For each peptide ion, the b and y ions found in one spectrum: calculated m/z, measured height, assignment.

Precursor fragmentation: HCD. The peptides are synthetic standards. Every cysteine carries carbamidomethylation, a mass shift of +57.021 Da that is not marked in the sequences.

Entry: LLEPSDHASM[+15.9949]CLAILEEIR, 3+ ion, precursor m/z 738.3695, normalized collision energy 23
175.1190 30 y(1)
227.1754 509 b(2)
288.2030 40 y(2)
356.2180 340 b(3)
386.7318 30 y(6)^2
417.2456 40 y(3)
546.2882 320 y(4)
629.2656 230 b(11)^2
659.3723 460 y(5)
685.8076 300 b(12)^2
721.3262 719 b(13)^2
772.4564 410 y(6)
777.8682 260 b(14)^2
834.4102 80 b(15)^2
843.4935 509 y(7)
929.4453 999 y(16)^2
993.9666 659 y(17)^2
1050.5087 50 y(18)^2
1116.6082 30 y(9)

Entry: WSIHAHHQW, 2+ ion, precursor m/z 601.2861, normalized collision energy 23
333.1557 166 y(2)
464.7305 166 y(7)^2
470.2146 166 y(3)
499.2412 999 b(8)^2
508.2465 333 y(8)^2
815.3696 166 y(6)
869.4165 333 b(7)

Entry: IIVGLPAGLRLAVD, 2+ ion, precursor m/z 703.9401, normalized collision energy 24
227.1754 280 b(2)
233.1132 40 y(2)
326.2438 80 b(3)
383.2653 460 b(4)
456.2691 170 y(9)^2
496.3493 360 b(5)
512.8111 20 y(10)^2
552.3686 10 b(11)^2
573.3355 30 y(5)
587.8871 50 b(12)^2
590.8561 150 y(12)^2
637.4214 40 b(13)^2
647.3981 10 y(13)^2
664.4392 10 b(7)
743.4410 40 y(7)
814.4781 20 y(8)
911.5309 999 y(9)
1024.6150 30 y(10)
1081.6365 140 y(11)
1174.7671 20 b(12)
1180.7048 150 y(12)

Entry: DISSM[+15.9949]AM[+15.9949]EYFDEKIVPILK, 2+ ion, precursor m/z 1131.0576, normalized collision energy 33
147.1128 60 y(1)
229.1183 80 b(2)
260.1969 250 y(2)
316.1503 40 b(3)
373.2809 50 y(3)
470.3337 999 y(4)
550.2177 20 b(5)
569.4021 170 y(5)
621.2549 50 b(6)
682.4861 50 y(6)
768.2903 40 b(7)
810.5811 40 y(7)
856.4524 40 y(14)^2
897.3328 40 b(8)
939.6237 110 y(8)
973.4861 20 y(16)^2
1017.0021 40 y(17)^2
1054.6506 70 y(9)
1201.7191 110 y(10)
1364.7825 90 y(11)
1493.8250 60 y(12)
1640.8604 30 y(13)

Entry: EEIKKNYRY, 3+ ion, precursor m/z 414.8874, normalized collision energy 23
372.1954 125 y(5)^2
436.2429 500 y(6)^2
492.7849 999 y(7)^2
501.2456 250 y(3)
531.2905 375 b(8)^2
557.3062 250 y(8)^2
615.2885 125 y(4)

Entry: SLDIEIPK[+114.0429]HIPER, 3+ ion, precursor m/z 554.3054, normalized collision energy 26
201.1234 180 b(2)
316.1503 140 b(3)
401.2143 70 y(3)
429.2344 20 b(4)
495.7776 290 y(7)^2
514.2984 20 y(4)
552.3196 140 y(8)^2
558.2770 20 b(5)
616.8409 240 y(9)^2
651.3573 20 y(5)
671.3610 10 b(6)
673.3830 220 y(10)^2
730.8964 999 y(11)^2
787.4385 20 y(12)^2
990.5479 100 y(7)

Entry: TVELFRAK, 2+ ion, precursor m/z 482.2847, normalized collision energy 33
147.1128 290 y(1)
201.1234 290 b(2)
218.1499 30 y(2)
330.1660 70 b(3)
373.7134 50 b(6)^2
374.2510 20 y(3)
382.2267 40 y(6)^2
431.7609 50 y(7)^2
521.3195 180 y(4)
634.4035 250 y(5)
746.4196 100 b(6)
763.4461 999 y(6)
817.4567 40 b(7)
862.5145 30 y(7)

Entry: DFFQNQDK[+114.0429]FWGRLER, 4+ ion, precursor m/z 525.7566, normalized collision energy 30
175.1190 90 y(1)
263.1026 190 b(2)
315.6877 50 y(5)^2
402.5561 30 y(8)^3
408.7274 160 y(6)^2
440.8984 60 y(9)^3
482.2616 380 y(7)^2
521.5989 40 y(11)^3
564.2852 80 y(12)^3
603.3306 260 y(8)^2
613.3079 250 y(13)^3
660.8440 240 y(9)^2
724.8733 190 y(10)^2
781.8948 999 y(11)^2
845.9241 120 y(12)^2

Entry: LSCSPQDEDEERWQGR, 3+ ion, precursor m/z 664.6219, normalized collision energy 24
175.1190 30 y(1)
201.1234 120 b(2)
361.1540 30 b(3)
448.1860 40 b(4)
480.7359 20 y(7)^2
538.2494 30 y(8)^2
602.7707 90 y(9)^2
660.2842 60 y(10)^2
724.3135 30 y(11)^2
772.8398 999 y(12)^2
816.3558 599 y(13)^2
896.3712 559 y(14)^2
939.8872 430 y(15)^2

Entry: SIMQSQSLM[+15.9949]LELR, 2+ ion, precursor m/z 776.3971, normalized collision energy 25
175.1190 160 y(1)
201.1234 400 b(2)
288.2030 200 y(2)
332.1638 170 b(3)
417.2456 190 y(3)
460.2224 170 b(4)
530.3297 170 y(4)
546.7896 40 y(9)^2
547.2545 120 b(5)
610.8188 210 y(10)^2
675.3130 60 b(6)
676.3391 869 y(11)^2
677.3651 260 y(5)
732.8811 20 y(12)^2
762.3451 50 b(7)
790.4492 270 y(6)
875.4291 20 b(8)
877.4811 589 y(7)
1005.5397 330 y(8)
1022.4645 60 b(9)
1092.5718 999 y(9)
1135.5486 30 b(10)
1220.6304 290 y(10)
1264.5912 120 b(11)
1351.6708 210 y(11)
1377.6753 20 b(12)